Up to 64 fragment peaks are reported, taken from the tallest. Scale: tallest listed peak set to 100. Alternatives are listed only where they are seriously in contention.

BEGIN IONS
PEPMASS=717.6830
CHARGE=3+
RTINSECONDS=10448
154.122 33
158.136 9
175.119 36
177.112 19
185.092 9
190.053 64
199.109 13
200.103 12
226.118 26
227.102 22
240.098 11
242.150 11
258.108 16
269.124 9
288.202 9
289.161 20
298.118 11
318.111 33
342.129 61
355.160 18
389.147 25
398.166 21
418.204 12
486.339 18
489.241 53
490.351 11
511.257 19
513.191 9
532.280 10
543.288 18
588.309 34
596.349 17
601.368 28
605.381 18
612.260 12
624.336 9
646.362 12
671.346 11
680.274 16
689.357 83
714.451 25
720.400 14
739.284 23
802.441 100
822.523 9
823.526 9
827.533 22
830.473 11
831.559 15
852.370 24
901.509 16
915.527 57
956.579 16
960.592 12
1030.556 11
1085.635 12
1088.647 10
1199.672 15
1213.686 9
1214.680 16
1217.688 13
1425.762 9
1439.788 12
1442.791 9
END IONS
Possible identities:
1) (-17.03)-QWSPEDPEGNIILTVAENR 0.99
Molecular formula: C94H143N25O33 | Precursor mass error: -0.4 ppm | Matched intensity: 40% | Cleavages seen: 11 of 18 | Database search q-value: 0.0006 | Protein match: Aminotransferase class I/classII large domain-containing protein (CHLRE_06g306400v5, A0A2K3DRG3) | Neutral mass: 2150.027 Da
Ions assigned:
y1: 175.119
y2: 289.161
b2: 298.118
int(PED): 342.129
int(PEGN): 398.166
y3: 418.204
y4: 489.241
y5: 588.309
int(PEGNII): 624.336
y6-H2O: 671.346
y6: 689.357
y7: 802.441
y8: 915.527
y11: 1199.672
y13: 1425.762

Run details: Source species: Chlamydomonas reinhardtii. Recorded for this sample: material: cells; extract: N-terminal peptides enriched by strong cation exchange; mix: wild type (light label) and metacaspase mutant (heavy label). The sample was digested using trypsin. The measurements used Q Exactive HF as the mass spectrometer and HCD for fragmentation.